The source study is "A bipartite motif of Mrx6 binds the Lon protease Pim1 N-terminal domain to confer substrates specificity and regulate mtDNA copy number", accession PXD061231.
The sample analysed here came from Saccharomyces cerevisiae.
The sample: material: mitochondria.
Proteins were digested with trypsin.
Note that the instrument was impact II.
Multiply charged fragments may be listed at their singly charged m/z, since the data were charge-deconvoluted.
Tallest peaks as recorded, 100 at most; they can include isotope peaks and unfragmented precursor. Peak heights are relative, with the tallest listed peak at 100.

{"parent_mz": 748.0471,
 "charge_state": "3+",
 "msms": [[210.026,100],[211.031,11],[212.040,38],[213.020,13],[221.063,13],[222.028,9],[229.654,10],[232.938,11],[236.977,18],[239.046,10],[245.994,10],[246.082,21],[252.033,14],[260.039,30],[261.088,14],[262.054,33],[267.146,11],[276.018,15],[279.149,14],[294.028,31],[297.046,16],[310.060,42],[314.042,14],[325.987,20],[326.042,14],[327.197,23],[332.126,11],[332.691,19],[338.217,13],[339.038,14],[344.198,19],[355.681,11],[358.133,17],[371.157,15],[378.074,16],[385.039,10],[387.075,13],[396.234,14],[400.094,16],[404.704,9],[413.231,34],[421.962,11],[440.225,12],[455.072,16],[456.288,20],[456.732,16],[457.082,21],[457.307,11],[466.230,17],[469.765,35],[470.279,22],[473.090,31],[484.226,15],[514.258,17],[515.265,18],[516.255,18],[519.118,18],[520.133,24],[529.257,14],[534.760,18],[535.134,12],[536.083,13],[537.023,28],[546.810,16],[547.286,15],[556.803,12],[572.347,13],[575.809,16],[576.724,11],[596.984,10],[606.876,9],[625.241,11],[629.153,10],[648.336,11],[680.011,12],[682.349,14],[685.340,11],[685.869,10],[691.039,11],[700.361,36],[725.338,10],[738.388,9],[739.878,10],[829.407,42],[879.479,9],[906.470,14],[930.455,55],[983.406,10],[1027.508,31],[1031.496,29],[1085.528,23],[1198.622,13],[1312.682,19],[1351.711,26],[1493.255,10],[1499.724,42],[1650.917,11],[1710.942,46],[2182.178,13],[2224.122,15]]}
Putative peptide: SDPTKLNVGDLATTEEDPLAR
Conf.: 0.90
Modified residues: none | Precursor mass error: +3.1 ppm | Matched intensity: 20% | Bonds covered: 7 of 20 | Precursor neutral mass: 2241.119 Da | Stretches of unproven order: S1-K5, L6-D10, L11-A12, E16-D17, P18-R21
Identified fragments:
y4: 456.288
y8-H2O^2: 456.732
b10^2: 514.258
y9^2: 516.255
b5: 529.257
b13-NH3^2: 648.336
y6-H2O: 682.349
y13-H2O^2: 685.340
y6: 700.361
b7-H2O: 738.388
y7: 829.407
y8: 930.455
b10: 1027.508
y9: 1031.496
y10-NH3: 1085.528
b13: 1312.682